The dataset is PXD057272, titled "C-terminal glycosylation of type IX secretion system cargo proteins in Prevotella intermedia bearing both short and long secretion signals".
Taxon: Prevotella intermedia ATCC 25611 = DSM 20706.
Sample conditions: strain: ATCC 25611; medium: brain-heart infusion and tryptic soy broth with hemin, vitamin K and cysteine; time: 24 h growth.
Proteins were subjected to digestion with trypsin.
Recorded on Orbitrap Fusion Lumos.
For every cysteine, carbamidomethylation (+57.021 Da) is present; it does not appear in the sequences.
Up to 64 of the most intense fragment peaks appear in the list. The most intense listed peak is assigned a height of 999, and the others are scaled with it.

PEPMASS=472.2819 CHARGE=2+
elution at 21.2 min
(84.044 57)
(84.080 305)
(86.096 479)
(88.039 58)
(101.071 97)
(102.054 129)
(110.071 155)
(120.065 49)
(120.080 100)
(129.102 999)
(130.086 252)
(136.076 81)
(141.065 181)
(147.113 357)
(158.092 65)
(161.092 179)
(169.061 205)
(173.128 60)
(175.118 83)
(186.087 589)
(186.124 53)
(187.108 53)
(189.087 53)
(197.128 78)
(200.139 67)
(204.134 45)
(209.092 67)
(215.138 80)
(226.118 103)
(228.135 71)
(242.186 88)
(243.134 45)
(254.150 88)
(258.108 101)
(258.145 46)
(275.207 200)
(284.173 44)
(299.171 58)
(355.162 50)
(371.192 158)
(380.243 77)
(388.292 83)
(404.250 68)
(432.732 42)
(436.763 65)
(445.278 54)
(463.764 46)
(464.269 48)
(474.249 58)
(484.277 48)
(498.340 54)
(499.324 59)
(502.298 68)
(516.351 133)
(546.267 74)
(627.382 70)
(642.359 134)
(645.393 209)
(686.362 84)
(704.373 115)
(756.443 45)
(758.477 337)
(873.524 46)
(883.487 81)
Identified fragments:
147.113 → y1
275.207 → y2
388.292 → y3
516.351 → y4
645.393 → y5
758.477 → y6
436.763 → y7²⁺
186.087 → b2
299.171 → b3
129.102 → y1-H2O
130.086 → y1-NH3
498.340 → y4-H2O
499.324 → y4-NH3
627.382 → y5-H2O
169.061 → b2-NH3
158.092 → a2
463.764 → p-NH3²⁺
371.192 → internal LEQ
484.277 → internal LEQL
84.044 → imm. E-H2O
84.080 → imm. K-NH3
86.096 → imm. L/I
101.071 → imm. Q
102.054 → imm. E
464.269 → p-NH3²⁺+i
Putative IDs:
* ANLEQLKK 99%
Elemental formula: C41H74N12O13
Bond coverage: 7 of 7
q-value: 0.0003
Source protein: TerB family tellurite resistance protein (CUB97_09245, A0A2M8MB25)
Protein's organism: Prevotella intermedia
Measured neutral mass: 942.549 Da
Residues whose order the peaks leave open: none